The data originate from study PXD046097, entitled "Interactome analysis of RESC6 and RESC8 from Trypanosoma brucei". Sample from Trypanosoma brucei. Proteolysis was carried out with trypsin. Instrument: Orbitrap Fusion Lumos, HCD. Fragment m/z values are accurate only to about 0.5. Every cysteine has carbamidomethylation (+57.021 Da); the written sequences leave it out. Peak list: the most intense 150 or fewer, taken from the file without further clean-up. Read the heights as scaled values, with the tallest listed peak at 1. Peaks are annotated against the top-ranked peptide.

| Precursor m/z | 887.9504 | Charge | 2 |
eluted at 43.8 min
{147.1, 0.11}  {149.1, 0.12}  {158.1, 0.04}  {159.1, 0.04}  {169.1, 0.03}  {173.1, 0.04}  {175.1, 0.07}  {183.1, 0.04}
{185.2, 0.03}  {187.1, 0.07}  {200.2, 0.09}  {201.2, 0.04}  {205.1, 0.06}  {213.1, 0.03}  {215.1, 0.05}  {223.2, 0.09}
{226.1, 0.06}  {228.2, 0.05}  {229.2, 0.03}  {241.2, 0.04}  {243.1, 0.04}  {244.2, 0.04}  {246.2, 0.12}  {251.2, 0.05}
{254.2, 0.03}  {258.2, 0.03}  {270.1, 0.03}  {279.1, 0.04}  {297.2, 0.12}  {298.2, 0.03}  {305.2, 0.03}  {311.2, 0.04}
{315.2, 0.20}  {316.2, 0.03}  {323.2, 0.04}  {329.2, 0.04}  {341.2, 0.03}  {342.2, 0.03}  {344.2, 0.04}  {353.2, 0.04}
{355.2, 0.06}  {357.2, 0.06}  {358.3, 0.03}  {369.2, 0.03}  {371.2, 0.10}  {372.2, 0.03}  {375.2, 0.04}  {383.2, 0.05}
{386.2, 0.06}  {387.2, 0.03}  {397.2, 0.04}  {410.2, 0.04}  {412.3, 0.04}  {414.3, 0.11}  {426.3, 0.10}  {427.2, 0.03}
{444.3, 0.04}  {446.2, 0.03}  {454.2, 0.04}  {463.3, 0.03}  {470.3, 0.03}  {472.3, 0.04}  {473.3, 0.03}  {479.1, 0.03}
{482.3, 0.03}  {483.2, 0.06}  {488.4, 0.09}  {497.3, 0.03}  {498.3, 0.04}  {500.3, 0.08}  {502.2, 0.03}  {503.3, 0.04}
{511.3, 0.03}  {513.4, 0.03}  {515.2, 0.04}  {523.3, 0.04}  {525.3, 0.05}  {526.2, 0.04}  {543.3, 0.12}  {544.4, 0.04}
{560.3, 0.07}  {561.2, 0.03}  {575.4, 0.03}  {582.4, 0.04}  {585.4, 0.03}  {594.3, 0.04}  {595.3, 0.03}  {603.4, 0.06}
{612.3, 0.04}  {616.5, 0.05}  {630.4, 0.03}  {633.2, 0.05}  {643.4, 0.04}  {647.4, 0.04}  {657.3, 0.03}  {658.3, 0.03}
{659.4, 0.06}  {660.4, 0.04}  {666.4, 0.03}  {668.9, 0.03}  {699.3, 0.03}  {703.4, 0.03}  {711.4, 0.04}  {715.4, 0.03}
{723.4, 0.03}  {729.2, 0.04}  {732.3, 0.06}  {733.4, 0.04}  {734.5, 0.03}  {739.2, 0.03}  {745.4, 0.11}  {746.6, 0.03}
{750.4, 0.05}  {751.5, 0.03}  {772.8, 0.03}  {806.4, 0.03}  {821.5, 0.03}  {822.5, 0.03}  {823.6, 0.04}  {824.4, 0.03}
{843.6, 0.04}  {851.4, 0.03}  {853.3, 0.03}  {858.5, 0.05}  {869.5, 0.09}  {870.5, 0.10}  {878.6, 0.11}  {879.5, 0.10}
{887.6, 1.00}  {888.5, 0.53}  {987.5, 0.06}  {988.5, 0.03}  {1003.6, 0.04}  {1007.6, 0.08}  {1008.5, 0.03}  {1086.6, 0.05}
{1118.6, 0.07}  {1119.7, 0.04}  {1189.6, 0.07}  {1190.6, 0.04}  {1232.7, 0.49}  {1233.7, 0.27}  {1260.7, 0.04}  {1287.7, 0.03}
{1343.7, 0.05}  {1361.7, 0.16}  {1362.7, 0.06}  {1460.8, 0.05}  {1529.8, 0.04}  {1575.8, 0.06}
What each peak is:
147.1 → y1
246.2 → y2
375.2 → y3
488.4 → y4
603.4 → y5
821.5 → y7
878.6 → y8
1232.7 → y11
1361.7 → y12
1460.8 → y13
1575.8 → y14
200.2 → b2
315.2 → b3
414.3 → b4
543.3 → b5
1287.7 → b12
1529.8 → b14
228.2 → y2-H2O
357.2 → y3-H2O
470.3 → y4-H2O
585.4 → y5-H2O
1118.6 → y10-NH3
183.1 → b2-NH3
297.2 → b3-H2O
397.2 → b4-NH3
525.3 → b5-H2O
386.2 → a4
515.2 → a5
612.3 → a6
869.5 → a8
544.4 → b5 iso1
1119.7 → y10-NH3 iso1
1233.7 → y11 iso1
1362.7 → y12 iso1
Match: AKDVEPQEGAFDLEVK
Estimated confidence: near certain
Other contenders: none in contention
PTMs: none
Chemical formula: C78H123N19O28
Calculated monoisotopic mass: 1773.8785 Da
Precursor error: +4.4 ppm
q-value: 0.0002
From protein: Trans sialidase, putative (Tb05.29K2.440, Q57VW9)
Species: Trypanosoma brucei